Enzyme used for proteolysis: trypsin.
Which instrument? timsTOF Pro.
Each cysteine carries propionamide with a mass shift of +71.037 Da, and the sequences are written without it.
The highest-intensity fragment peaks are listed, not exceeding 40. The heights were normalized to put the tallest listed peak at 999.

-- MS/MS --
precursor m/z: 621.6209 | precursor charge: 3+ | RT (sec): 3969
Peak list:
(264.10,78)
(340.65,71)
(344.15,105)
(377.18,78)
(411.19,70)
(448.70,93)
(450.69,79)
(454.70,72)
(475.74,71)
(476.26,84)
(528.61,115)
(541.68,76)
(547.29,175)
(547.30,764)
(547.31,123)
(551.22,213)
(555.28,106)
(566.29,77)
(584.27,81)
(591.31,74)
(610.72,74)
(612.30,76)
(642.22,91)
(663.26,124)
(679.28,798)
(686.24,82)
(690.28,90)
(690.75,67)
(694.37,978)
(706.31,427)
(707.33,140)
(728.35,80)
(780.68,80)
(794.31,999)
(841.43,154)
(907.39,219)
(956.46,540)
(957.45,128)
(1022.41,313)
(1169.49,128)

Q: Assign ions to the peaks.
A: 377.18 y3 +SDR | 551.22 y4 +C | 679.28 y5 +Q | 794.31 y6 +D | 907.39 y7 +I | 1022.41 y8 +D | 1169.49 y9 +F | 476.26 b5 | 547.30 b6 +A | 694.37 b7 +F | 841.43 b8 +F | 956.46 b9 +D | 344.15 internal DID

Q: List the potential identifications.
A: HIPGAAFFDIDQCSDR (high, 99%)

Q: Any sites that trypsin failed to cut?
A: Zero missed sites.